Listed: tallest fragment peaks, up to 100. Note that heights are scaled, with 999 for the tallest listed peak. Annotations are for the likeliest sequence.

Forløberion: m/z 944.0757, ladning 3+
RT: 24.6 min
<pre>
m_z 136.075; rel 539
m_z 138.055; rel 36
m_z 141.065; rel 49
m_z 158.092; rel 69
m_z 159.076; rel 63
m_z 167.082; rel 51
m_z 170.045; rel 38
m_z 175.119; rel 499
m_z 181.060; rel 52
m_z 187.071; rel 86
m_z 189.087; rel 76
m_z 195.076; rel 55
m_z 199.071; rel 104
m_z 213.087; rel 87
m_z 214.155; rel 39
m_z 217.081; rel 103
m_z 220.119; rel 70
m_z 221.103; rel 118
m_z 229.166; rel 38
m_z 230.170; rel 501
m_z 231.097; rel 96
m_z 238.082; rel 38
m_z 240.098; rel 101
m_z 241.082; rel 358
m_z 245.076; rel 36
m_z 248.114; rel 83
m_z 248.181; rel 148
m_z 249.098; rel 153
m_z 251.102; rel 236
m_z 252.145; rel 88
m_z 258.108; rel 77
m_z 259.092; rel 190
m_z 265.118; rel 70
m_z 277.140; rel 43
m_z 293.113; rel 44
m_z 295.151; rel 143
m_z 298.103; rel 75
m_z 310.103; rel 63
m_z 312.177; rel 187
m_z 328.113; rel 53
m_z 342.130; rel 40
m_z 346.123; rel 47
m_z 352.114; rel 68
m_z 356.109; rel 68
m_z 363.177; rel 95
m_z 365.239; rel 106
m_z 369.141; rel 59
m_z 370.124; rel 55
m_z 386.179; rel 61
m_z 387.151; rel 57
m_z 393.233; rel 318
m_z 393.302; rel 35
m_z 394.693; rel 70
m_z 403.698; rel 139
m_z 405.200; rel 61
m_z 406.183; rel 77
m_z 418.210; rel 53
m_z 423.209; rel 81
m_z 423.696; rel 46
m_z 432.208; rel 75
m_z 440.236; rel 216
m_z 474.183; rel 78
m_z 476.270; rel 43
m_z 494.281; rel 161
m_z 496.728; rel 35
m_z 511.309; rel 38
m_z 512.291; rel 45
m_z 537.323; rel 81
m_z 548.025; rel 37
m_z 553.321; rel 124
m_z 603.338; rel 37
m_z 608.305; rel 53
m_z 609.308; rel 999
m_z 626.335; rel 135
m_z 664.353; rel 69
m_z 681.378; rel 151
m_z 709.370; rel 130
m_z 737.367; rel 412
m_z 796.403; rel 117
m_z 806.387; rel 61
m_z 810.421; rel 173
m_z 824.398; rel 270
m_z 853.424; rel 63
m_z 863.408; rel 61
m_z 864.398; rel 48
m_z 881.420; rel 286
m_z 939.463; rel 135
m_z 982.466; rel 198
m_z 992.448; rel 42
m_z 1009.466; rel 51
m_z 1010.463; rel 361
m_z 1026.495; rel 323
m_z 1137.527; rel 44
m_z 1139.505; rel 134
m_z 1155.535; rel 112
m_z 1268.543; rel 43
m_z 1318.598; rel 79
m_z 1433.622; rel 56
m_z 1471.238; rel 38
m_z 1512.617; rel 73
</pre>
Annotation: 175.119 is y1 +R | 312.177 is y2 +H | 440.236 is y3 +Q | 553.321 is y4 +I | 681.378 is y5 +Q | 810.421 is y6 +E | 939.463 is y7 +E | 1026.495 is y8 +S | 1155.535 is y9 +E | 1318.598 is y10 +Y | 1433.622 is y11 +D | 393.233 is b1 +[TMT6plex]-Y | 494.281 is b2 +T | 609.308 is b3 +D | 737.367 is b4 +Q | 824.398 is b5 +S | 881.420 is b6 +G | 1010.463 is b7 +E | 1139.505 is b8 +E | 1268.543 is b9 +E | 1512.617 is b11 +ED | 158.092 is y1-NH3 | 295.151 is y2-NH3 | 423.209 is y3-NH3 | 664.353 is y5-NH3 | 1009.466 is y8-NH3 | 1137.527 is y9-H2O | 476.270 is b2-H2O | 806.387 is b5-H2O | 863.408 is b6-H2O | 864.398 is b6-NH3 | 992.448 is b7-H2O | 365.239 is a1 | 709.370 is a4 | 796.403 is a5 | 853.424 is a6 | 982.466 is a7 | 159.076 is int. GE-CO | 187.071 is int. GE | 189.087 is int. TD-CO | 199.071 is int. TD-H2O | 217.081 is int. TD | 231.097 is int. EE-CO | 240.098 is int. EQ-H2O | 241.082 is int. EE-H2O | 245.076 is int. ED | 258.108 is int. EQ | 259.092 is int. EE | 265.118 is int. YE-CO | 293.113 is int. YE | 328.113 is int. ESE-H2O | 346.123 is int. ESE | 369.141 is int. EEQ-H2O | 387.151 is int. EEQ | 474.183 is int. SEEQ | 136.075 is Imm-Y | 230.170 is cleaved tag
Candidate: [TMT6plex]-YTDQSGEEEEDYESEEQIQHR
Probability correct: 0.99
Other possibilities: none
Modifications: a TMT 6/10/11-plex tag on the N-terminus; Molecular formula: C114[13C]4H173N30[15N]O50; Precursor error: +0.0 ppm; Explained intensity: 75%; Order not shown by the fragments: none

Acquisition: The sample derives from Rattus norvegicus. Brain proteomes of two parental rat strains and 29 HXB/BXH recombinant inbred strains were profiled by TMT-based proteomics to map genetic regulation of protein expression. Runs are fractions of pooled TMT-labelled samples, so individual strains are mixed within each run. The sample: material: whole brain. Protease for the digest: trypsin. Recorded with HCD fragmentation (instrument: Orbitrap Fusion).